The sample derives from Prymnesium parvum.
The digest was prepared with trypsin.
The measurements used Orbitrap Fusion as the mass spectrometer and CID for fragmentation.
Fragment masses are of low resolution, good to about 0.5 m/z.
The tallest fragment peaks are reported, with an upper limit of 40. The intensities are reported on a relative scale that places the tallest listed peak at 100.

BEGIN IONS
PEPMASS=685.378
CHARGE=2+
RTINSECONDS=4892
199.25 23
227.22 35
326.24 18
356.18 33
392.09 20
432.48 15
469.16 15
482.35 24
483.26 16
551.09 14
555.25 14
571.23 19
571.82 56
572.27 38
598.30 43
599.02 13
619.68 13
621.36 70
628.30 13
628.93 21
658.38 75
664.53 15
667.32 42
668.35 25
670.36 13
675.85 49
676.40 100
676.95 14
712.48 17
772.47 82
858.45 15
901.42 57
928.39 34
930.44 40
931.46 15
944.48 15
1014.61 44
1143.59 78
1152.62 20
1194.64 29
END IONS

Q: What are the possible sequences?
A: ILELENPETIAK
Estimated probability: 0.99

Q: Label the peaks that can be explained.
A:
m/z 676.40: precursor-18^2
m/z 772.47: y7
m/z 1143.59: y10
m/z 658.38: y6
m/z 901.42: y8
m/z 1014.61: y9
m/z 598.30: b5
m/z 572.27: y10^2
m/z 227.22: b2
m/z 356.18: b3
m/z 199.25: a2
m/z 628.93: y11^2
m/z 1152.62: b10
m/z 712.48: b6
m/z 432.48: y4
m/z 469.16: b4

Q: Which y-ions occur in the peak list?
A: y4, y6, y7, y8, y9, y10 and y11.

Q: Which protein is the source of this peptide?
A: Aminoglycoside phosphotransferase domain-containing protein (AB1Y20_002121, A0AB34J719), residues 330 to 341.

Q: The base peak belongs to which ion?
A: At m/z 676.40 the ion is precursor-18^2, which denotes the whole peptide after loss of water.

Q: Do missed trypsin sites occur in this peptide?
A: No.